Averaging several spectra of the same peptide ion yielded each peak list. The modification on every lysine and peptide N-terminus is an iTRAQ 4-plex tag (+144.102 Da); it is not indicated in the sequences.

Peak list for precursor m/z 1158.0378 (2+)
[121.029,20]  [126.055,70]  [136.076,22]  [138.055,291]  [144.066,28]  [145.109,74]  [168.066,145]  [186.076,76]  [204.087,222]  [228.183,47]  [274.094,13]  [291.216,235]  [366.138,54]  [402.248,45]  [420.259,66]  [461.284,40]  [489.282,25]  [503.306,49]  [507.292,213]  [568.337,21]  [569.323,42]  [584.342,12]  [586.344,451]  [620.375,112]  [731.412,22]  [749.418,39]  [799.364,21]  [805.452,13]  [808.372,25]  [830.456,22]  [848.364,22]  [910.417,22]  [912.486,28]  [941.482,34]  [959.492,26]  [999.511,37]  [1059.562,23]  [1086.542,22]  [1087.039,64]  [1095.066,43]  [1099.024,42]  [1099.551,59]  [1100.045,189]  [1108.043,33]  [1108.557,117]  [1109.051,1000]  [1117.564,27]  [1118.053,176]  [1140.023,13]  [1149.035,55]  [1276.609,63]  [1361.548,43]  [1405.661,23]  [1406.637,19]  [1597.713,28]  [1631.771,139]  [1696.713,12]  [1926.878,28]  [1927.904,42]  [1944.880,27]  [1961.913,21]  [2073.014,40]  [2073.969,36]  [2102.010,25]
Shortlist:
1. TTRT(+79.97)PEEGGYSYEISEK (high, 98%)
Modified residues: phosphorylation on T4 | Elemental formula: C91[13C]6H152N23[15N]2O38P | Matched intensity: 57% | Cleavages seen: 11 of 16 | Protein: Microtubule-associated protein 1B (Map1b, P14873) | Location: 1942-1958 | Order taken from the database: T1-R3, P5-E6, G8-Y10
Fragment assignments: 136.076 is imm(Y), 145.109 is cleaved tag, 291.216 is y1, 402.248 is y2-H2O, 420.259 is y2, 489.282 is y3-H2O, 503.306 is b3, 507.292 is y3, 586.344 is b4-H3PO4, 620.375 is y4, 731.412 is y5-H2O, 749.418 is y5, 799.364 is b13-H3PO4 2+, 848.364 is b13 2+, 910.417 is b6, 912.486 is y6, 941.482 is b7-H3PO4, 999.511 is y7, 1109.051 is prec-H3PO4 2+, 1149.035 is prec-H2O 2+, 1276.609 is y10, 1405.661 is y11, 1597.713 is b13-H3PO4, 1631.771 is y13, 1926.878 is b16-H3PO4, 1927.904 is b16-H3PO4 iso1

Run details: Species of origin: Mus musculus. Ion dissociation was performed by HCD.